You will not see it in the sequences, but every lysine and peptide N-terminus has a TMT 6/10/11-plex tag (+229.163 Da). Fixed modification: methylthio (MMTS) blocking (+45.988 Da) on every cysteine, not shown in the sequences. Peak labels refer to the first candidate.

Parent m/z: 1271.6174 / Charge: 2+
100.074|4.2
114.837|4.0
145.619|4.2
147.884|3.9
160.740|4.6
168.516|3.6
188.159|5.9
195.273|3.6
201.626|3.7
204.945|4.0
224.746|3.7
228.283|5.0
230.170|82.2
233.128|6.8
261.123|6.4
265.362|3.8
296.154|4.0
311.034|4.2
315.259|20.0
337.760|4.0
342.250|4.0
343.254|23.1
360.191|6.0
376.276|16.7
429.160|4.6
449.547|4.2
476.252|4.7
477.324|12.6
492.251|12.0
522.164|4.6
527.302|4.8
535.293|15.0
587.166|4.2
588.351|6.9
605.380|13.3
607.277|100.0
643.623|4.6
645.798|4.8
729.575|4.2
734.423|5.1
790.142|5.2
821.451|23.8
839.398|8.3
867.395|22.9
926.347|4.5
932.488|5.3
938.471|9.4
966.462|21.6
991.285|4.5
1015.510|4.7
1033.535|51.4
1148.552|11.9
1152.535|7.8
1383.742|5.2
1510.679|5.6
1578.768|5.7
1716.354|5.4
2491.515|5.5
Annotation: b3 (607.277), intact tag (230.170), y7 (1033.535), y5 (821.451), b1 (343.254), b5 (867.395), b6 (966.462), a1 (315.259), y1 (376.276), y3 (605.380), y2 (477.324), b2 (492.251), y8 (1148.552), a6 (938.471), a5 (839.398), b7 (1152.535), y3-17 (588.351), internal PY-28 (233.128), internal PY (261.123), internal PYV (360.191), y4 (734.423), internal PDSE (429.160)
Likeliest peptide: ICDPYVWLEDPDSEQTK (99%)
Mods: only the fixed ones
Chemical formula: C107[13C]8H174N22[15N]2O36S2
Precursor error: +1.2 ppm
Intensity explained: 73%
Bond coverage: 13 of 16
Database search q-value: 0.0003
From protein: Prolyl endopeptidase (PREP, A0A5F9D2C7)
Protein's organism: Oryctolagus cuniculus
Stretches of unproven order: P4-Y5, L8-E9, P11-D12

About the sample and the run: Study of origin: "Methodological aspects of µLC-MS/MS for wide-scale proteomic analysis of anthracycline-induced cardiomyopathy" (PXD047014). Source organism: Oryctolagus cuniculus. Sample details: strain: New Zealand White; material: left ventricular myocardium; tmt channels: daunorubicin-treated and saline control, 3 animals each. The protease used was trypsin. Spectra were recorded on Q Exactive using HCD fragmentation.